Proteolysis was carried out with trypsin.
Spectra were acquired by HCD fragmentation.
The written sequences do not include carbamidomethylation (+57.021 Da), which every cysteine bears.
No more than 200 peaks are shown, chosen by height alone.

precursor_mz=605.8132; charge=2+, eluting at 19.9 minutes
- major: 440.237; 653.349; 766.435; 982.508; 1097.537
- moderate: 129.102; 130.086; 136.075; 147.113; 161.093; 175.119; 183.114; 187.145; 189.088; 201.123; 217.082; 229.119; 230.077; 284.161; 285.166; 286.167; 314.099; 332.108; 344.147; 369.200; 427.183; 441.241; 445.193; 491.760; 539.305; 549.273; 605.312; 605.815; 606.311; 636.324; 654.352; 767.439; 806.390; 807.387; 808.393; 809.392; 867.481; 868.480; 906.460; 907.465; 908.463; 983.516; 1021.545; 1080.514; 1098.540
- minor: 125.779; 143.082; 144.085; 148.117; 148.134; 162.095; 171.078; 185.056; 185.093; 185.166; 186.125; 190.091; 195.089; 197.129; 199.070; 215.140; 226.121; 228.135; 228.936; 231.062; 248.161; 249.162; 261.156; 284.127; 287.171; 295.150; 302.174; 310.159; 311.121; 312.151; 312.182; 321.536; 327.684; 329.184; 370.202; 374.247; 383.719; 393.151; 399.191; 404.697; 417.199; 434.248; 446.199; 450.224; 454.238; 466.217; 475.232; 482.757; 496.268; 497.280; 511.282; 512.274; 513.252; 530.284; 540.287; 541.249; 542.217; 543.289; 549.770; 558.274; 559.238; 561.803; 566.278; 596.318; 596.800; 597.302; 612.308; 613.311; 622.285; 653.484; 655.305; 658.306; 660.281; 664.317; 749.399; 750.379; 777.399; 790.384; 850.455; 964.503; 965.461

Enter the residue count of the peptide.
11 residues in total.

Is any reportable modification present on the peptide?
No modification to report.

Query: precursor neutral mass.
The neutral mass is 1209.612 Da, from (m/z − 1.00728) × 2.

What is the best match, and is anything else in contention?
1. IDDTLNVAGHR	99%

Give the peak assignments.
175.12 y(1)
187.15 internal TL-CO
189.09 internal DT-CO
195.09 internal GH
197.13 internal TL-H2O
199.07 internal DT-H2O
201.12 a(2)
215.14 internal TL
217.08 internal DT
228.14 internal LN
229.12 b(2)
231.06 internal DD
295.15 y(2)-NH3
312.18 y(2)
314.10 internal DDT-H2O
329.18 internal TLN
332.11 internal DDT
344.15 b(3)
369.20 y(3)
370.20 y(3) M+1
383.72 y(7)++
417.20 a(4)
427.18 b(4)-H2O
434.25 y(8)++
440.24 y(4)
441.24 y(4) M+1
445.19 b(4)
446.20 b(4) M+1
482.76 y(9)-H2O++
491.76 y(9)++
530.28 a(5)
539.31 y(5)
549.27 y(10)++
549.77 y(10)++ M+1
558.27 b(5)
597.30 precursor-NH3++
605.82 precursor++
606.31 precursor++ M+1
636.32 y(6)-NH3
653.35 y(6)
654.35 y(6) M+1
749.40 y(7)-NH3
766.44 y(7)
767.44 y(7) M+1
850.46 y(8)-NH3
867.48 y(8)
868.48 y(8) M+1
964.50 y(9)-H2O
982.51 y(9)
983.52 y(9) M+1
1080.51 y(10)-NH3
1097.54 y(10)
1098.54 y(10) M+1